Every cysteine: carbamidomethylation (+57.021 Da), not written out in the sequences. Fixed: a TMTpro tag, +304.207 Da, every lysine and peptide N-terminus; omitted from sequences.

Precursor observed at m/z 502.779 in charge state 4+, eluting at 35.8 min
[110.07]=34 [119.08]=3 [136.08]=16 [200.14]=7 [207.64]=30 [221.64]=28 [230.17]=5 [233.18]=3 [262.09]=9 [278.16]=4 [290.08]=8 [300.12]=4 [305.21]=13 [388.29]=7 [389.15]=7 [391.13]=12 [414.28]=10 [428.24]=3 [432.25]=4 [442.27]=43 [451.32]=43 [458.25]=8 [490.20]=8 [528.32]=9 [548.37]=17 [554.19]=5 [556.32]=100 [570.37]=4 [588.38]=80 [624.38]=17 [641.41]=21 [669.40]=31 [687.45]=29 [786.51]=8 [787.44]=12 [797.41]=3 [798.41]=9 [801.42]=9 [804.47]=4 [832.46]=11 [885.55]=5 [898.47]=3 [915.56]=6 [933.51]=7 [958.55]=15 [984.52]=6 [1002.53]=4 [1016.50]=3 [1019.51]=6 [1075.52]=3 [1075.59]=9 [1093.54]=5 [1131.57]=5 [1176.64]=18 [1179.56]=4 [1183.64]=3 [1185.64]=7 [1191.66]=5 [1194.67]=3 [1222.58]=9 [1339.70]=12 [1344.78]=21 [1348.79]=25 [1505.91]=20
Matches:
#1 HNLYTCEVVHK (firm)
Theoretical neutral mass: 2007.0857 Da | Backbone bonds with an ion: 10 of 10 | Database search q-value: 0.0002 | Observed mass: 2007.087 Da | Stretches of unproven order: none
Peaks accounted for:
y1: 451.32
y2: 588.38
y3: 687.45
y4: 786.51
y5: 915.56
y6: 1075.59
y7: 1176.64
y8: 1339.70
b1: 442.27
b1^2: 221.64
b2: 556.32
b3: 669.40
b4: 832.46
b5: 933.51
b6: 1093.54
b7: 1222.58
y2-H2O: 570.37
b5-H2O^2: 458.25
b6-H2O: 1075.52
a1: 414.28
a2: 528.32
a3: 641.41
a4: 804.47
internal TC: 262.09
internal CE: 290.08
internal CEV: 389.15
internal TCE: 391.13
internal TCEV: 490.20
internal YTCE: 554.19
H immonium: 110.07
Y immonium: 136.08
cleaved tag: 305.21

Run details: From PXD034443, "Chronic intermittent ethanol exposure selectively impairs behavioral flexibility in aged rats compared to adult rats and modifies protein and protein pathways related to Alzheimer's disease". The sample material stems from Rattus norvegicus. Conditions of this sample: material: hippocampus; time: aged (70 weeks old at start); tmt mix: ethanol gavage and water gavage rats; fraction: 17. Digested with trypsin. The instrument in this experiment was Q Exactive HF.